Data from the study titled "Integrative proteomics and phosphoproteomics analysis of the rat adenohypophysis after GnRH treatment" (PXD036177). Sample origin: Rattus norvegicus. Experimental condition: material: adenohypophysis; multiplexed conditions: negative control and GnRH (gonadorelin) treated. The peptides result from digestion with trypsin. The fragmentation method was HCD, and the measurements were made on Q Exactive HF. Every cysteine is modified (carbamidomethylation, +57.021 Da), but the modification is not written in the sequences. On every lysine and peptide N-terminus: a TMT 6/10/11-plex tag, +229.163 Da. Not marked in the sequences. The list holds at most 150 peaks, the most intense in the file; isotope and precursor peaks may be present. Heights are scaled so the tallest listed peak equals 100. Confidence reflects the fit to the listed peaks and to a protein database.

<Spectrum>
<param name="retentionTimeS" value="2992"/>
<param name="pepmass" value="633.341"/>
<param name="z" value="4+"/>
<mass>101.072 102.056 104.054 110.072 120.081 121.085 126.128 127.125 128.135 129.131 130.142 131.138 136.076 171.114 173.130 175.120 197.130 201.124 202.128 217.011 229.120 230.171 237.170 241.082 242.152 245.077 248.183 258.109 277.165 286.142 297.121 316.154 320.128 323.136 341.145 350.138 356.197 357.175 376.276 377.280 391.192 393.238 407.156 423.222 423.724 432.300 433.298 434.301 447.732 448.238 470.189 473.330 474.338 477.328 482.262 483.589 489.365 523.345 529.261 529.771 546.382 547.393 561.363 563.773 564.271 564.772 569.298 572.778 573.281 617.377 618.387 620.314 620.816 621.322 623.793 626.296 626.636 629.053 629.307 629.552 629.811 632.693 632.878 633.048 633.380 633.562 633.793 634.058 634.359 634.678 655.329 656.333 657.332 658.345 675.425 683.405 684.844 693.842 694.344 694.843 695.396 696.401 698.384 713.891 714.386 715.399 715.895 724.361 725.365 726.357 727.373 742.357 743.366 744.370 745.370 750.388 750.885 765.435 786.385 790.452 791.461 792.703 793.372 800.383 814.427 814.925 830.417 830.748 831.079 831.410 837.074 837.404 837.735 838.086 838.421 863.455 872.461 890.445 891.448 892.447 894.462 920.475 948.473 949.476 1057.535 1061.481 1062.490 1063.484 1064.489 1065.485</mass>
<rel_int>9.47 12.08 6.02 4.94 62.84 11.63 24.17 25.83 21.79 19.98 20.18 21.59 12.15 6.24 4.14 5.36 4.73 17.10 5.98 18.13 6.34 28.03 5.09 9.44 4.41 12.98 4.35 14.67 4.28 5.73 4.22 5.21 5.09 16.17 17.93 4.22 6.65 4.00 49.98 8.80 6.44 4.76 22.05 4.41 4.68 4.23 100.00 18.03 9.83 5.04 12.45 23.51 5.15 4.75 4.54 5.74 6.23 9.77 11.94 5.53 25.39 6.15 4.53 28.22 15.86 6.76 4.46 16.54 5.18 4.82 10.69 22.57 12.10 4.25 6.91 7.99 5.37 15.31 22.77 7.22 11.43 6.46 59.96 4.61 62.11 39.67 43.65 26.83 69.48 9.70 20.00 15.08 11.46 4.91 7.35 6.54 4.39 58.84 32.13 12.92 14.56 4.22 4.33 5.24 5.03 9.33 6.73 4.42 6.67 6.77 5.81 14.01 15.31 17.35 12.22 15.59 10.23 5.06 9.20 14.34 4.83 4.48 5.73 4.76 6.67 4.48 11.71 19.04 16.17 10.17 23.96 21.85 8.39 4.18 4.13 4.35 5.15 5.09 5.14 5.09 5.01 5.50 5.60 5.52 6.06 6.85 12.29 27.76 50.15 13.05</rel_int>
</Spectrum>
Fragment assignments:
ion	m/z
imm. E	102.06
imm. H	110.07
reporter ion	126.13
reporter ion	127.13
reporter ion	128.14
reporter ion	129.13
reporter ion	130.14
reporter ion	131.14
imm. Y	136.08
whole tag	230.17
internal-LAG	242.15
internal-GLD	286.14
internal-AGLD	357.18
y1	376.28
y1+i	377.28
b5²⁺	391.19
y2	433.30
y2+i	434.30
b6²⁺	447.73
b6²⁺+i	448.24
b2	482.26
b7²⁺	529.26
y3	546.38
b8-H2O²⁺	563.77
b8-H2O²⁺+i	564.27
b8-H2O²⁺+2i	564.77
b3	569.30
b8²⁺	572.78
b8²⁺+i	573.28
b9-H2O²⁺	620.31
b9-H2O²⁺+i	620.82
b9-H2O²⁺+2i	621.32
y4	675.43
b10-H2O²⁺	684.84
b10²⁺	693.84
b10²⁺+i	694.34
b10²⁺+2i	694.84
b11²⁺	750.39
b11²⁺+i	750.89
y5	790.45
y5+i	791.46
b13²⁺	814.43
b13²⁺+i	814.93
b6	894.46
b7	1057.54
Shortlist:
1. DHSPDLYSLELAGLDELGK (secure, 99%)
Molecular formula: C107[13C]8H182N24[15N]2O37; Monoisotopic mass: 2529.3368 Da; Matched intensity: 36%; Backbone bonds with an ion: 14 of 18; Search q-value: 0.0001; From protein: Renin receptor (Atp6ap2, Q6AXS4); Residues: 207-225; Species: Rattus norvegicus; Order not fixed by the main ion series: D1-H2, P4-D5, L9-E10, A12-G13